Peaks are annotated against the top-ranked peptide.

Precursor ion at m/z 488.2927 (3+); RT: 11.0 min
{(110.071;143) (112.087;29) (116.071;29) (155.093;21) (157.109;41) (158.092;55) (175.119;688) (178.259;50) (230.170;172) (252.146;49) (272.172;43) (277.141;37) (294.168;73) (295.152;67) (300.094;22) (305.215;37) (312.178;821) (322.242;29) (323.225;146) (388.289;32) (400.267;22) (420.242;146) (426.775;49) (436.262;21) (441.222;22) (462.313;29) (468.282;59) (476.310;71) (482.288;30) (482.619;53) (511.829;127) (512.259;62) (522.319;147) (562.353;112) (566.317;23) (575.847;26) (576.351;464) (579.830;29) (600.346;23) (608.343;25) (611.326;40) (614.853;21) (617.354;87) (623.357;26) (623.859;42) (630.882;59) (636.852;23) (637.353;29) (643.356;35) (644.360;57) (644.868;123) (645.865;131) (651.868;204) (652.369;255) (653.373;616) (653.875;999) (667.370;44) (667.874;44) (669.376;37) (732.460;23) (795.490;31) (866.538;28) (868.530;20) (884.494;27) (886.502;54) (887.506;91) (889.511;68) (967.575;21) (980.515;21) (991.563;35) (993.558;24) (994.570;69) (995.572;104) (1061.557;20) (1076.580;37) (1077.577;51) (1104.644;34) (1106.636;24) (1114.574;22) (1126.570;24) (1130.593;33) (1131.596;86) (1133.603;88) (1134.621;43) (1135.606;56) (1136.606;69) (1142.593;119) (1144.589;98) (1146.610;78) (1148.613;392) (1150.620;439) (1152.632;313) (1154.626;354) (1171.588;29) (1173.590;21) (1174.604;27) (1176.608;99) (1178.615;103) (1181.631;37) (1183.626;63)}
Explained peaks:
175.119  y1
312.178  y2
441.222  y3
512.259  y4
611.326  y5
522.319  y6++
420.242  b1
426.775  b2++
476.310  b3++
511.829  b4++
576.351  b5++
157.109  y1-H2O
158.092  y1-NH3
294.168  y2-H2O
295.152  y2-NH3
482.288  precursor-H2O+++
482.619  precursor-NH3+++
732.460  internal K[TMTpro]VAE
110.071  imm H
112.087  imm R-NH3
305.215  intact tag
Possible sequences:
1. [TMTpro]-DK[TMTpro]VAEHR, 0.99
Modifications: a TMTpro tag on the N-terminus and a TMTpro tag on K2
Formula: C51[13C]14H109N15[15N]4O18
Mass error: +0.9 ppm
Bond coverage: 6 of 6
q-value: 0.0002
Species: Mus musculus
Measured neutral mass: 1461.856 Da

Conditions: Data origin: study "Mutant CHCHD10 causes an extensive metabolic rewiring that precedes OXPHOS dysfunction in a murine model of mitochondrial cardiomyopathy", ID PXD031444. Sample: Mus musculus. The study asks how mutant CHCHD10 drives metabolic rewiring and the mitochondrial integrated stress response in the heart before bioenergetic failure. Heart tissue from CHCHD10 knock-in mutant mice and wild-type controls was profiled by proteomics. Recorded for this sample: material: heart. The protease used was trypsin. The mass spectrometer used was Orbitrap Fusion Lumos, with HCD as the fragmentation method.